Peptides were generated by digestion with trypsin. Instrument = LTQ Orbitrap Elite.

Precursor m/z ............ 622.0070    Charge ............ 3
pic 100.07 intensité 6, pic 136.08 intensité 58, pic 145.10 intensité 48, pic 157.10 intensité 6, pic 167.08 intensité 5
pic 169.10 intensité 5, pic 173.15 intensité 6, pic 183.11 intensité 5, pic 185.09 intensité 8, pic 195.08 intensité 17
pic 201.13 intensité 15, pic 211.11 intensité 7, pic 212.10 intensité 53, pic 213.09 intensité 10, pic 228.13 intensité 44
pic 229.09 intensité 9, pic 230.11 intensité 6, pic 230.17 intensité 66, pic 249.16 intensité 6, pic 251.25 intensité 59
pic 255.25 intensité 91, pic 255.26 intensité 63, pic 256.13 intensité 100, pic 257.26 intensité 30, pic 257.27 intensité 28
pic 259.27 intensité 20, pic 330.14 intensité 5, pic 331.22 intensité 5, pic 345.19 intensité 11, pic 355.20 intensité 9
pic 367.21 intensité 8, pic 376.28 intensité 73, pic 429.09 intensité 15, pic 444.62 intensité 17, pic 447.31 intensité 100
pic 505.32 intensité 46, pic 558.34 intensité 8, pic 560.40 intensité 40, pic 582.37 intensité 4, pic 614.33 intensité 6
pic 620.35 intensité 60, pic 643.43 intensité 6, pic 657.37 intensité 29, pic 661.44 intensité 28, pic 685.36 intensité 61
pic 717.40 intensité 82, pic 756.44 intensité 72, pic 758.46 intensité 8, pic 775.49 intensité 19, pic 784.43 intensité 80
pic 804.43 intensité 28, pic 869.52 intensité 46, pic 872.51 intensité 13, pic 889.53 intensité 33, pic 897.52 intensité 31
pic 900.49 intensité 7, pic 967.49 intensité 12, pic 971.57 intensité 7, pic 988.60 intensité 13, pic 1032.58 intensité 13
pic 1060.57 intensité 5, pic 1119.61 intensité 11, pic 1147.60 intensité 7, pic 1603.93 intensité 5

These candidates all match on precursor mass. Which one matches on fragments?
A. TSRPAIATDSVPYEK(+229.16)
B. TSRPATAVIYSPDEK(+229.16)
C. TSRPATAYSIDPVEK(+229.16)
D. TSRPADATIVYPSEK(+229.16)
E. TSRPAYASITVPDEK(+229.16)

The answer is B. For the b and y ions, the match counts are 3 for A, 13 for B, 5 for C, 3 for D and 6 for E.

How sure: 0.99
Ion assignments: 376.28 -> y1 | 505.32 -> y2 | 620.35 -> y3 | 717.40 -> y4 | 804.43 -> y5 | 967.49 -> y6 | 345.19 -> b3 | 614.33 -> b6 | 685.36 -> b7 | 784.43 -> b8 | 897.52 -> b9 | 1060.57 -> b10 | 1147.60 -> b11 | 657.37 -> a7 | 756.44 -> a8 | 869.52 -> a9 | 1119.61 -> a11 | 136.08 -> imm(Y) | 230.17 -> intact tag